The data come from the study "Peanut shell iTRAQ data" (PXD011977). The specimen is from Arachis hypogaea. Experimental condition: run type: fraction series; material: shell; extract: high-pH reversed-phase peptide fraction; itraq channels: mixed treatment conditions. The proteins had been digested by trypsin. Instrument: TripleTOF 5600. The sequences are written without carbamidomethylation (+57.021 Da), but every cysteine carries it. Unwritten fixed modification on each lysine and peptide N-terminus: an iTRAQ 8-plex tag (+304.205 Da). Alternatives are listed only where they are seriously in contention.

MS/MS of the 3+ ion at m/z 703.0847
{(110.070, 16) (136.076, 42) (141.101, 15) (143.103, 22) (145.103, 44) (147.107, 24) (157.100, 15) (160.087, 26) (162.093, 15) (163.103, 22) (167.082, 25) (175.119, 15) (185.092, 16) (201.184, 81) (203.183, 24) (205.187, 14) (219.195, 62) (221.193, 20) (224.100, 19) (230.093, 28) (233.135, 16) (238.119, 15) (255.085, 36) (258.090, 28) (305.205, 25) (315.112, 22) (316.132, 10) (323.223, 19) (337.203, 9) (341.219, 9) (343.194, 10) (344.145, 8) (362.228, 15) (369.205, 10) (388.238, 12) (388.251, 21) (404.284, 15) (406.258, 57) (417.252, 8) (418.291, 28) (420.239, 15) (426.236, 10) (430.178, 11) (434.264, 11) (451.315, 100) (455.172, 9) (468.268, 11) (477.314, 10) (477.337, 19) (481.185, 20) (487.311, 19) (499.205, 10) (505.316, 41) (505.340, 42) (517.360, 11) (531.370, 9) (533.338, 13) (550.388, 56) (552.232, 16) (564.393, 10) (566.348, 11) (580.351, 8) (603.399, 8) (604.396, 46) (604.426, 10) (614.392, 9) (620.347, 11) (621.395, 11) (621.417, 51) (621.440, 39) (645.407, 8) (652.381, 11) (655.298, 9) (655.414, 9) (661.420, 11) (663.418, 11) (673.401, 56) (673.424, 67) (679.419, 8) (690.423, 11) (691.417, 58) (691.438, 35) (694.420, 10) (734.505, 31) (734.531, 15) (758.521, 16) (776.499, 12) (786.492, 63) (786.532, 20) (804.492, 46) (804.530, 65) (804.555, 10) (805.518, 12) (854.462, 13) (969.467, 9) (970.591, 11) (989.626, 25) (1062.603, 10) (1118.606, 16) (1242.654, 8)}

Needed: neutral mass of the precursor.
It is 2106.232 Da, since (m/z − 1.00728) × 3 gives that value.

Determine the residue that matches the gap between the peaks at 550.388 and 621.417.
Difference 71.029, in line with alanine (A) (residue mass 71.037).

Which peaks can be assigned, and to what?
451.315  y1
550.388  y2
621.417  y3
734.505  y4
989.626  y7
652.381  y10++
406.258  b1
604.396  b3
691.438  b4
1118.606  b8
487.311  b2-H2O
673.424  b4-H2O
786.492  b5-H2O
477.337  a2
315.112  internal PCG
343.194  internal SALA

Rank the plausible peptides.
1. TVVSIPCGPSALAVK - almost certain